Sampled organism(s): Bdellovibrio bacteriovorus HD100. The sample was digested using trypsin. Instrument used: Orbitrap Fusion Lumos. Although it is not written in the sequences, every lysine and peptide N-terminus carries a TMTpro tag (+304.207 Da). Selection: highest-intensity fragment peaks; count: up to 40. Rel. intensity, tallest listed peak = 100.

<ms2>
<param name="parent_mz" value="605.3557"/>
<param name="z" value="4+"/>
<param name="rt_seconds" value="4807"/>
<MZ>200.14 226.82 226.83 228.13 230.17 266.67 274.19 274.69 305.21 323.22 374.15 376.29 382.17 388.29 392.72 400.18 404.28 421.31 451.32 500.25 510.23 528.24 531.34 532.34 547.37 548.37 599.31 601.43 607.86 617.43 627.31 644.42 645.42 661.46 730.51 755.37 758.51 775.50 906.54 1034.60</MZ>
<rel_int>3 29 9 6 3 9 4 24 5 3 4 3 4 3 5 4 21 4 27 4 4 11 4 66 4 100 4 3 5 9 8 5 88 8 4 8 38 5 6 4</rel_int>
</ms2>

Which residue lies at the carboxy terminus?
The residue is lysine (K).

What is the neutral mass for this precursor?
2417.394 Da, calculated as (m/z − 1.00728) × 4.

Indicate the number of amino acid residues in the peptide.
Length: 17 residues.

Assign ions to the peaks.
548.37 -> y_2; 645.42 -> b_3; 532.34 -> b_2; 758.51 -> b_4; 451.32 -> y_1; 274.69 -> y_2++; 404.28 -> b_1; 528.24 -> int. PSSQGA; 617.43 -> a_3; 661.46 -> y_3; 906.54 -> y_5; 228.13 -> int. VQ; 305.21 -> whole tag; 775.50 -> y_4; 1034.60 -> y_6; 400.18 -> int. PSSQ; 374.15 -> int. QMN; 730.51 -> a_4; 376.29 -> a_1; 200.14 -> int. VQ-CO

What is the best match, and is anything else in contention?
VQLIPSSQGAVQMNLPK
Reliability: 0.99